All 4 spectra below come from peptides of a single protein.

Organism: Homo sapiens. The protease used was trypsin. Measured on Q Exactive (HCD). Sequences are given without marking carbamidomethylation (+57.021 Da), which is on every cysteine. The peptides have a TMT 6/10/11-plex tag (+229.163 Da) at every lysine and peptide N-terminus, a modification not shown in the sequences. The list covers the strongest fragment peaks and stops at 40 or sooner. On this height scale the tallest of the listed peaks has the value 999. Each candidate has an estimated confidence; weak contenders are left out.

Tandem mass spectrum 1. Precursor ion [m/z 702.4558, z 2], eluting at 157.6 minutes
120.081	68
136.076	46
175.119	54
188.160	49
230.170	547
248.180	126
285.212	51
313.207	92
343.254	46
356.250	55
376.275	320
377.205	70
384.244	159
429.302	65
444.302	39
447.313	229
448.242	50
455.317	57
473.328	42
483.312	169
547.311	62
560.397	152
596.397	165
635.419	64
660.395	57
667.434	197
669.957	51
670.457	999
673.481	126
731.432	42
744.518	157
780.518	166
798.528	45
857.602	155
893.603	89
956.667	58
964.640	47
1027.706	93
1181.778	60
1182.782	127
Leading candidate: M(ox)AVLALLAK (confidence 99%)
Fragment ions: 230.17 cleaved tag, 376.28 y1+, 377.21 b1+, 384.24 b2-CH4SO+, 429.30 y6++, 447.31 y2+, 448.24 b2+, 483.31 b3-CH4SO+, 547.31 b3+, 560.40 y3+, 596.40 b4-CH4SO+, 660.40 b4+, 667.43 b5-CH4SO+, 670.46 parent-CH4SO++, 673.48 y4+, 731.43 b5+, 744.52 y5+, 780.52 b6-CH4SO+, 857.60 y6+, 893.60 b7-CH4SO+, 956.67 y7+, 964.64 b8-CH4SO+, 1027.71 y8+

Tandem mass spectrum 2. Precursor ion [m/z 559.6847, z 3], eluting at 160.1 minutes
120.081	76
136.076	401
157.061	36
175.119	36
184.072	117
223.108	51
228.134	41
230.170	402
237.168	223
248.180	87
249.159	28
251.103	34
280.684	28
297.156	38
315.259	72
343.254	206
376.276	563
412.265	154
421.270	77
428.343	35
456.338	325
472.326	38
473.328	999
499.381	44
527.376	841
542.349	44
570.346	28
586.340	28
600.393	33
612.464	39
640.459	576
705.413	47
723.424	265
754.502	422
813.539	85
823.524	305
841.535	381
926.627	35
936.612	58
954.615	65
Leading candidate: LLALNSLYSPK (confidence 99%)
Fragment ions: 136.08 Imm-Y, 223.11 int. YS-CO, 228.13 int. LN, 230.17 cleaved tag, 237.17 y2++, 251.10 int. YS, 280.68 y3++, 315.26 a1+, 343.25 b1+, 376.28 y1+, 428.34 a2+, 456.34 b2+, 473.33 y2+, 499.38 a3+, 527.38 b3+, 542.35 y3-H2O+, 612.46 a4+, 640.46 b4+, 705.41 y4-H2O+, 723.42 y4+, 754.50 b5+, 813.54 a6+, 823.52 b6-H2O+, 841.54 b6+, 926.63 a7+, 936.61 b7-H2O+, 954.62 b7+

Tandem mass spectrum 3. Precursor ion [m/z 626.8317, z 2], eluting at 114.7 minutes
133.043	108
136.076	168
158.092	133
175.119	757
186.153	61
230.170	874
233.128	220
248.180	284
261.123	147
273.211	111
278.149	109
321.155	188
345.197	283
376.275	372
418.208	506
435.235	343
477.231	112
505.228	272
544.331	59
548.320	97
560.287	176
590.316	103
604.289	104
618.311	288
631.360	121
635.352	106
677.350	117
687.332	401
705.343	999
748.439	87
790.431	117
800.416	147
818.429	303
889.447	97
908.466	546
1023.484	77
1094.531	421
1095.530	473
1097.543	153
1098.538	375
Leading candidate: DCLSIPYR (confidence 99%)
Fragment ions: 133.04 Imm-C(cam), 136.08 Imm-Y, 158.09 y1-NH3+, 175.12 y1+, 230.17 cleaved tag, 233.13 int. PY-CO, 261.12 int. PY, 321.16 y2-NH3+, 345.20 b1+, 418.21 y3-NH3+, 435.24 y3+, 477.23 a2+, 505.23 b2+, 548.32 y4+, 590.32 a3+, 618.31 b3+, 635.35 y5+, 677.35 a4+, 687.33 b4-H2O+, 705.34 b4+, 748.44 y6+, 790.43 a5+, 800.42 b5-H2O+, 818.43 b5+, 908.47 y7+

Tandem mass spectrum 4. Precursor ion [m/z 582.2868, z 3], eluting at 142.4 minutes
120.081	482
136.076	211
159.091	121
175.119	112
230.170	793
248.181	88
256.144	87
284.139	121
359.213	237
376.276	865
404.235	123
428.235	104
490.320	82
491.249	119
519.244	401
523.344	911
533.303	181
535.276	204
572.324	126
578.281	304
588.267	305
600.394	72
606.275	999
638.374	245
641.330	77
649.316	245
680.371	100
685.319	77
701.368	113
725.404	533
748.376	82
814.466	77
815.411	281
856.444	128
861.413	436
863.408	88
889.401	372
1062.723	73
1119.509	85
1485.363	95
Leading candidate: ECSPWMSDFK (confidence 99%)
Fragment ions: 120.08 Imm-F, 159.09 Imm-W, 230.17 cleaved tag, 256.14 int. PW-CO, 284.14 int. PW, 359.21 b1+, 376.28 y1+, 491.25 a2+, 519.24 b2+, 523.34 y2+, 578.28 a3+, 588.27 b3-H2O+, 606.28 b3+, 638.37 y3+, 685.32 b4-H2O+, 725.40 y4+, 856.44 y5+, 861.41 a5+, 889.40 b5+

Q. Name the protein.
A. DNA-dependent protein kinase catalytic subunit (PRKDC, P78527).